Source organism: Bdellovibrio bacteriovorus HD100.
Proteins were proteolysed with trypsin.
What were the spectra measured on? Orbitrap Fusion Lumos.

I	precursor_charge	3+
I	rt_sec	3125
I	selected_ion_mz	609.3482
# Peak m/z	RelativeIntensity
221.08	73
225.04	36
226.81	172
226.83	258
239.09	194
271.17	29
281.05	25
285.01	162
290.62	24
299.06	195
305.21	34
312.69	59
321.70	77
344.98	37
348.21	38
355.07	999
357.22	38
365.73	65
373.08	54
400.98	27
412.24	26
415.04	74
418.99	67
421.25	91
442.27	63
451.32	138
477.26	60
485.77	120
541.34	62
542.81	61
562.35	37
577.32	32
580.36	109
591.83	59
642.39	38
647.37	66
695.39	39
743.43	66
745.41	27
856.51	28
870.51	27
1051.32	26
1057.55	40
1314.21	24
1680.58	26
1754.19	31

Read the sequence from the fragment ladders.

Since the precursor at m/z 609.3482 has charge 3+, its neutral mass is 1825.023 Da.

y series (read from the C-terminus; start 19.018, water plus a proton):
y1 451.32: +432.30 = K(+304.21)
y2 580.36: +129.04 = E
y3 743.43: +163.07 = Y
y4 856.51: +113.08 = L/I
Whole peptide (MH+) minus the last y ion: 969.52 = an unread stretch

b series (read from the N-terminus; start 1.007, a proton):
b1 442.27: +441.26 = H with the terminal +304.21
b2 541.34: +99.07 = V
b3 642.39: +101.05 = T

From b 642.39, y 856.51 and the neutral mass: 328.14 = an unread stretch

Partial sequence: [+304.2071]-HVT[gap 328.14]LYEK[+304.2071]. Each L may be isoleucine.

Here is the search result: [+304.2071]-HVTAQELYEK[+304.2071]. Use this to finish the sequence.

- AQE: calculated 328.138, observed 328.14
Calculated mass 1825.023 Da; observed 1825.023 Da.

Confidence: 99%
Assigned peaks: [(271.17, "b2++"), (305.21, "intact tag"), (312.69, "b3-H2O++"), (321.70, "b3++"), (348.21, "b4-H2O++"), (357.22, "b4++"), (412.24, "b5-H2O++"), (421.25, "b5++"), (442.27, "b1"), (451.32, "y1"), (477.26, "b6-NH3++"), (485.77, "b6++"), (541.34, "b2"), (562.35, "y2-H2O"), (580.36, "y2"), (642.39, "b3"), (743.43, "y3"), (856.51, "y4")]